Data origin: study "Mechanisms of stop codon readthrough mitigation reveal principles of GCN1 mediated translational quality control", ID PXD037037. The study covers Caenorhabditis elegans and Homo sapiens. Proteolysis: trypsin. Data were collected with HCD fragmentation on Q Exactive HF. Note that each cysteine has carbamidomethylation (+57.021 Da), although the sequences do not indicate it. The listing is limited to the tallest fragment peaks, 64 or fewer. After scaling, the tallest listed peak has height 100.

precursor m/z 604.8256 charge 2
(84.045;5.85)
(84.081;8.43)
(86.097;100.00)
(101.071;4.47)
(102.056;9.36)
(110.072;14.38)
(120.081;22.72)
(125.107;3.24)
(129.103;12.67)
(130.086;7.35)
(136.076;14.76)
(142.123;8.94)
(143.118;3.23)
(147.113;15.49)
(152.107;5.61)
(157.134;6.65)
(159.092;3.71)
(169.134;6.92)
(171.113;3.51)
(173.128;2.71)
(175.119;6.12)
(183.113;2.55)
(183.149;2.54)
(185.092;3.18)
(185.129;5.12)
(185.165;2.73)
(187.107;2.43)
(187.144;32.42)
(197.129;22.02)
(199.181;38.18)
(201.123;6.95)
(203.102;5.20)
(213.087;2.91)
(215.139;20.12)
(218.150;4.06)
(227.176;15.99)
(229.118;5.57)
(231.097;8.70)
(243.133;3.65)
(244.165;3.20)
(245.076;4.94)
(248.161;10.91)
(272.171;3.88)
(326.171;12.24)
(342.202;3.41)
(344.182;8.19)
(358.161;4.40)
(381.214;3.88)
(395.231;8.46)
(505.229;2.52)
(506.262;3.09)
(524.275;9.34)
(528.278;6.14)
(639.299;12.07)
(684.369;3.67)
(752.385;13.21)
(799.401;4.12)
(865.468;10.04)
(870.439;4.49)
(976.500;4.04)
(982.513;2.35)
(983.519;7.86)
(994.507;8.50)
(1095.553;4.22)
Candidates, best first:
- LTELLDEFTK - almost certain, 99%
Elemental formula: C55H89N11O19
Calculated monoisotopic mass: 1207.6336 Da
Mass error: +2.5 ppm
Matched intensity: 67%
Cleavages seen: 9 of 9
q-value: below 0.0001
Measured neutral mass: 1207.637 Da
Ion assignments: 84.045 (Imm-E-H2O) | 84.081 (Imm-K-NH3) | 86.097 (Imm-L/I) | 102.056 (Imm-E) | 120.081 (Imm-F) | 129.103 (y1-H2O) | 130.086 (y1-NH3) | 147.113 (y1) | 187.144 (a2) | 197.129 (b2-H2O) | 201.123 (internal LD-CO) | 203.102 (internal TE-CO) | 213.087 (internal TE-H2O) | 215.139 (b2) | 229.118 (internal LD) | 231.097 (internal TE) | 243.133 (internal EL) | 245.076 (internal DE) | 248.161 (y2) | 326.171 (b3-H2O) | 342.202 (internal LLD) | 344.182 (b3) | 358.161 (internal LDE) | 395.231 (y3) | 505.229 (internal LDEF) | 506.262 (y4-H2O) | 524.275 (y4) | 639.299 (y5) | 752.385 (y6) | 865.468 (y7) | 976.500 (y8-H2O) | 994.507 (y8) | 1095.553 (y9)
Probably co-isolated: LILADGVFYAK (2+, m/z 605.35): 218.150 (y2) | 227.176 (b2) | 381.214 (y3) | 528.278 (y4) | 684.369 (y6) | 799.401 (y7) | 870.439 (y8) | 983.519 (y9)